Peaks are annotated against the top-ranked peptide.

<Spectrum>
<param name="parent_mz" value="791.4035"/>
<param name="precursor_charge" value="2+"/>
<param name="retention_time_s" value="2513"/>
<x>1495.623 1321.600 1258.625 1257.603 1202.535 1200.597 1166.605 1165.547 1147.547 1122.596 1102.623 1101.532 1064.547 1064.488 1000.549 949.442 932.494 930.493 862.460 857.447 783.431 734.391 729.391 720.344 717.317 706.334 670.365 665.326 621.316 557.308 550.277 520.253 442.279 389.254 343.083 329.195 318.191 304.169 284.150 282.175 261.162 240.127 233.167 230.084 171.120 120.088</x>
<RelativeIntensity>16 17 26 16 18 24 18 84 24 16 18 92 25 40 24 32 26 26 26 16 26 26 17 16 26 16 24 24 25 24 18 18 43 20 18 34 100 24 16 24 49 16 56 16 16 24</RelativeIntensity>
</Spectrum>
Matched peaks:
* 233.17 = a2
* 261.16 = b2
* 304.17 = internal-FGV
* 318.19 = b3
* 329.20 = y3-CH4SO
* 442.28 = y4-CH4SO
* 557.31 = y5-CH4SO
* 621.32 = y5
* 720.34 = b7
* 734.39 = y6
* 862.46 = y7
* 949.44 = y8
* 1064.49 = y9
* 1147.55 = y10-H2O
* 1165.55 = y10
* 1321.60 = y12
Sequences that fit:
- LFGVTDSQIDIAM(+15.99)R, 99%
PTMs: oxidation on M13; Elemental formula: C68H112N18O23S; Mass error: +3.5 ppm; Bonds covered: 8 of 13; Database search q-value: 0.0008; Order taken from the database: L1-F2, D10-R14

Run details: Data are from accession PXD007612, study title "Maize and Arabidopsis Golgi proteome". The study covers Arabidopsis thaliana and Zea mays. Digest: trypsin. The measurements were made on TripleTOF 5600.